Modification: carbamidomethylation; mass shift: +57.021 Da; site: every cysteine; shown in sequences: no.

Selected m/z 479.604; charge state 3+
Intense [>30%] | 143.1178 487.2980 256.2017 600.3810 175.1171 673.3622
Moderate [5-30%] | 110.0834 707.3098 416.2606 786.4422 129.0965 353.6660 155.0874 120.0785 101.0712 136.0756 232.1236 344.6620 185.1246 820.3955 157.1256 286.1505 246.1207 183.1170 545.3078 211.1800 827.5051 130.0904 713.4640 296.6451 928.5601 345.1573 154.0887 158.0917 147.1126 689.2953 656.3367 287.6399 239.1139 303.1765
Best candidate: QAATHTNIIALQR
Certainty: firm
Modified residues: none; Formula: C61H105N21O19; Share of listed intensity explained: 42%; Cleavages seen: 8 of 12; Species: Homo sapiens; Precursor neutral mass: 1435.790 Da
Peak annotations: 175.1171 -> y1 +R, 303.1765 -> y2 +Q, 416.2606 -> y3 +L, 487.2980 -> y4 +A, 600.3810 -> y5 +I, 713.4640 -> y6 +I, 827.5051 -> y7 +N, 928.5601 -> y8 +T, 158.0917 -> y1-NH3, 286.1505 -> y2-NH3, 246.1207 -> b5-H2O++, 296.6451 -> b6-H2O++, 707.3098 -> b7-NH3, 353.6660 -> b7-H2O++, 820.3955 -> b8-NH3, 101.0712 -> a1, 239.1139 -> internal TH

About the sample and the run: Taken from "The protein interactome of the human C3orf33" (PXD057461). In terms of species, the sample is from Homo sapiens. Protein digestion was performed with trypsin. The measurements were made on Q Exactive.